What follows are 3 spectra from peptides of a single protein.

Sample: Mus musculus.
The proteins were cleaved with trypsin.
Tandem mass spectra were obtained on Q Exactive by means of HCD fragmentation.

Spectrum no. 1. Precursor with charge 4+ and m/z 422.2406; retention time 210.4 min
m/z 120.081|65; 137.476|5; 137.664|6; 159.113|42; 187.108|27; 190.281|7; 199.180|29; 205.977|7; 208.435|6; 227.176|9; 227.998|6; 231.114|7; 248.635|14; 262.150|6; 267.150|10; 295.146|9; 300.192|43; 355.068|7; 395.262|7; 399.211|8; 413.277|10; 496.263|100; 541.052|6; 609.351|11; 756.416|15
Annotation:
y2 +SR: 262.150
y3 +H: 399.211
y4 +P: 496.263
y4^2: 248.635
y5 +L: 609.351
y6 +F: 756.416
b2 +SV: 187.108
b3 +L: 300.192
b4 +L: 413.277
b4-H2O: 395.262
a2: 159.113
LL-CO internal: 199.180
LL internal: 227.176
FF-CO internal: 267.150
FF internal: 295.146
Imm-F: 120.081
Interpretation: SVLLLEQFFLPHSR - secure, 99%

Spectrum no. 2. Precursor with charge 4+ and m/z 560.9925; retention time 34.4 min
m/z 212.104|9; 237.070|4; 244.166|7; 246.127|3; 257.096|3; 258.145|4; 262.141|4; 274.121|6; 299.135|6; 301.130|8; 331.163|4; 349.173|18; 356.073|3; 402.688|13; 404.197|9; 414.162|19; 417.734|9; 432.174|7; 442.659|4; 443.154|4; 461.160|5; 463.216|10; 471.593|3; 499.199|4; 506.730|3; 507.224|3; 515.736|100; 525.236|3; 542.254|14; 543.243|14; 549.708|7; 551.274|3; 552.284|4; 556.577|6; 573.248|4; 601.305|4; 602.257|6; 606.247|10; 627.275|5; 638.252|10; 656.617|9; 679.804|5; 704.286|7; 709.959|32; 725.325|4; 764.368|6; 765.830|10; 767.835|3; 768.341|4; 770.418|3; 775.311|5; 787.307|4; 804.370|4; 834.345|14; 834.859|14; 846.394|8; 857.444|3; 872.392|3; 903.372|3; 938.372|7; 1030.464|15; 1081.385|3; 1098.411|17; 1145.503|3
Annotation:
y2 +PK: 244.166
y3 +C[Carbamidomethyl]: 404.197
y6 +ERD: 804.370
y6^2: 402.688
y8 +PE: 1030.464
y8^2: 515.736
y9 +D: 1145.503
y9^2: 573.248
y11^2 +NV: 679.804
y13^2 +GD: 765.830
y14^3 +H: 556.577
y15^3 +H: 602.257
y16^3 +Y: 656.617
y17^3 +C[Carbamidomethyl]: 709.959
b2 +IC[Carbamidomethyl]: 274.121
b8^2: 499.199
b10^2 +VD: 606.247
y8-H2O^2: 506.730
y8-NH3^2: 507.224
b13-NH3^2: 775.311
a2: 246.127
YH internal: 301.130
C[Carbamidomethyl]YH internal: 461.160
PEERD internal: 627.275
PEERDC[Carbamidomethyl] internal: 787.307
Interpretation: IC[Carbamidomethyl]YHHGDNVDPEERDC[Carbamidomethyl]PK - secure, 99%

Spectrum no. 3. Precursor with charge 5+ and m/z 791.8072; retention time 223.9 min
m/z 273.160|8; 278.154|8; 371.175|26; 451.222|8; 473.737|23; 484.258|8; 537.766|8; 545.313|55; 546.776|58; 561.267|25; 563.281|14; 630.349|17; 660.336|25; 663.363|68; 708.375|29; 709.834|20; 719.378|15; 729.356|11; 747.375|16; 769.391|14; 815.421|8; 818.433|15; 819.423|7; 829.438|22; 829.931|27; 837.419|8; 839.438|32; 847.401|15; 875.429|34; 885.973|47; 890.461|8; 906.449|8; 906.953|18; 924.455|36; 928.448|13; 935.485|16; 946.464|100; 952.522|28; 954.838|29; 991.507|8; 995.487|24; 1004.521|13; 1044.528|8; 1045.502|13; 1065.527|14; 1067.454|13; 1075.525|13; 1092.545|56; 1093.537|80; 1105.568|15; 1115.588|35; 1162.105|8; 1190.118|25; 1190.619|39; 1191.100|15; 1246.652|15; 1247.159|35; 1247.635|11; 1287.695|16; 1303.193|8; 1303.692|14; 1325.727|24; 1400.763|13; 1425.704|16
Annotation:
y2 +MK: 278.154
y5 +PGL: 545.313
y5^2: 273.160
y6 +Y: 708.375
y7 +E: 837.419
y8 +S: 924.455
y9 +A: 995.487
y10 +P: 1092.545
y10^2: 546.776
y13 +YGL: 1425.704
y16^2 +HHI: 906.953
y22^2: 1190.118
y23^2 +L: 1246.652
y24^2 +I: 1303.193
y26^3 +PC[Carbamidomethyl]: 954.838
b6: 561.267
b7 +V: 660.336
b8 +S: 747.375
b9 +Q: 875.429
b10 +A: 946.464
b11 +F: 1093.537
y7-H2O: 819.423
y8-H2O: 906.449
y10-H2O^2: 537.766
y15-H2O^2: 829.438
y15-NH3^2: 829.931
b8-H2O: 729.356
b10-H2O: 928.448
b11-H2O: 1075.525
a8: 719.378
PC[Carbamidomethyl]I internal: 371.175
PC[Carbamidomethyl]IL internal: 484.258
y22^2 isotope: 1190.619
y23^2 isotope: 1247.159
y24^2 isotope: 1303.692
Interpretation: VPGSYGVSQAFPC[Carbamidomethyl]ILGLDLAPHHIYGLPASEYPGLMK - secure, 99%

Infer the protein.
Peroxisomal sarcosine oxidase (Pipox, Q9D826).

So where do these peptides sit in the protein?
SVLLLEQFFLPHSR (32-45), VPGSYGVSQAFPCILGLDLAPHHIYGLPASEYPGLMK (233-269), ICYHHGDNVDPEERDCPK (270-287).

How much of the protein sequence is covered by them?
covered=69; length=390 residues; coverage=18%